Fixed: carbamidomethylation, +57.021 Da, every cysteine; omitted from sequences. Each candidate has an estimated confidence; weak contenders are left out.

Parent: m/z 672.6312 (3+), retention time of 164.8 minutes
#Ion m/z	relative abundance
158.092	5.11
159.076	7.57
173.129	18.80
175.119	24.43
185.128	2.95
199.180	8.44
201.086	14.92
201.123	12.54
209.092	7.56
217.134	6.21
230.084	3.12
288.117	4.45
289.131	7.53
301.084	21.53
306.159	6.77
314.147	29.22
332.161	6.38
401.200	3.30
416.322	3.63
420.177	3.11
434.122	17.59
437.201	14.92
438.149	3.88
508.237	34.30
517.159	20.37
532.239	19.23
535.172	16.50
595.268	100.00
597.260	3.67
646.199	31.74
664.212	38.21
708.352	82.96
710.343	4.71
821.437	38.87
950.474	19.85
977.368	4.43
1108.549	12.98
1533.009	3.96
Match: (+42.01)-M(+15.99)EDTEPFSAELLSAMMR (0.90)
Modified residues: acetylation on the N-terminus and oxidation on M1
Calculated monoisotopic mass: 2014.8686 Da
From protein: Guanine nucleotide-binding protein G(o) subunit alpha (Gnao1, P18872)
Precursor neutral mass: 2014.872 Da
Stretches of unproven order: M1-D3, P6-F7, S8-A9
Ion assignments: y1-NH3 = 158.092; SA internal = 159.076; LS-CO internal = 173.129; y1 = 175.119; AE internal = 201.086; LS internal = 201.123; SAE internal = 288.117; y2-NH3 = 289.131; b2-H2O = 301.084; y2 = 306.159; PFS-H2O internal = 314.147; PFS internal = 332.161; SAEL internal = 401.200; y3-NH3 = 420.177; b3 = 434.122; y3 = 437.201; y4 = 508.237; b4-H2O = 517.159; PFSAE internal = 532.239; b4 = 535.172; y5 = 595.268; b5-H2O = 646.199; b5 = 664.212; y6 = 708.352; y7 = 821.437; y8 = 950.474; y10 = 1108.549

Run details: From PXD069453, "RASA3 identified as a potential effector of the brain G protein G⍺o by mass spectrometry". In terms of species, the sample is from Mus musculus. Sample details: material: whole brain lysate immunoprecipitate; treatment: anti-Gαo IP, GDP; dose: 100 µM nucleotide; extract: gel plug in-gel tryptic digest. The proteins were cleaved with trypsin. MS instrument: Q Exactive Plus | fragmentation: HCD.